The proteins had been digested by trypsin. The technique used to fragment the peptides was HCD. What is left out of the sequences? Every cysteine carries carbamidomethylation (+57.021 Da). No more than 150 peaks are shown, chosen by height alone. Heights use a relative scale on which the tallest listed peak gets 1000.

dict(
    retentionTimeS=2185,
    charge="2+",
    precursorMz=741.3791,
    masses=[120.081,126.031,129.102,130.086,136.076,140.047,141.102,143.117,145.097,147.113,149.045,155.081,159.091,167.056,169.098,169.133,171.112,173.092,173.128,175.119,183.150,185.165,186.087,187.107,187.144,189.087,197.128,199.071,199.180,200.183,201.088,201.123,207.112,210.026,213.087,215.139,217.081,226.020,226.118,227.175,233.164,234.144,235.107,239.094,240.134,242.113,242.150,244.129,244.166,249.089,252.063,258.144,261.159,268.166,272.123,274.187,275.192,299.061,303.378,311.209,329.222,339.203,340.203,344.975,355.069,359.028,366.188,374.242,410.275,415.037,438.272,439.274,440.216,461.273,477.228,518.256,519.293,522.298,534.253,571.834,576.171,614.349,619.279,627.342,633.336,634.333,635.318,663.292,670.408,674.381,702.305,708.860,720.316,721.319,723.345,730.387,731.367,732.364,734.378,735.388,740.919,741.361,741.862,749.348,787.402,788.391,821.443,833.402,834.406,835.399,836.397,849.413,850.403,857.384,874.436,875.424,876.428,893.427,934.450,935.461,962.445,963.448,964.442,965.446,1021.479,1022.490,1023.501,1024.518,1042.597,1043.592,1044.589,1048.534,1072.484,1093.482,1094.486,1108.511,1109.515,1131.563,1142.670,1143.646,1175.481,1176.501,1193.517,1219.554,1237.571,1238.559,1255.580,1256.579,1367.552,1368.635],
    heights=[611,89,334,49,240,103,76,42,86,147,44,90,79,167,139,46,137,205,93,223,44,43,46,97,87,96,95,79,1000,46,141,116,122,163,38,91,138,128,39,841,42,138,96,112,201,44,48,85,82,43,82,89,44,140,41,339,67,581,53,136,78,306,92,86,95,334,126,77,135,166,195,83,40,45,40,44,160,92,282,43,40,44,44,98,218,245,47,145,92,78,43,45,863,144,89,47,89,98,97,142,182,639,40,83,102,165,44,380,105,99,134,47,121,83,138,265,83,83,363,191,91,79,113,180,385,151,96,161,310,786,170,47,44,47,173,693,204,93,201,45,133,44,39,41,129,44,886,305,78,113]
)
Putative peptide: ILFSSTLGEGNESK (almost certain, 99%)
PTMs: none | Chemical formula: C64H104N16O24 | Calculated mass: 1480.7409 Da | Explained intensity: 37% | Backbone bonds with an ion: 11 of 13 | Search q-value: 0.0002 | Order not shown by the fragments: N11-E12
Labelled peaks:
120.081 imm. F
129.102 y(1)-H2O
130.086 y(1)-NH3
147.113 y(1)
199.180 a(2)
200.183 a(2) M+1
227.175 b(2)
234.144 y(2)
374.242 b(3)
461.273 b(4)
477.228 y(4)
534.253 y(5)
663.292 y(6)
702.305 y(7)-H2O
720.316 y(7)
721.319 y(7) M+1
833.402 y(8)
834.406 y(8) M+1
934.450 y(9)
935.461 y(9) M+1
1021.479 y(10)
1022.490 y(10) M+1
1023.501 y(10) M+2
1108.511 y(11)
1109.515 y(11) M+1
1237.571 y(12)-H2O
1238.559 y(12)-NH3
1255.580 y(12)
1256.579 y(12) M+1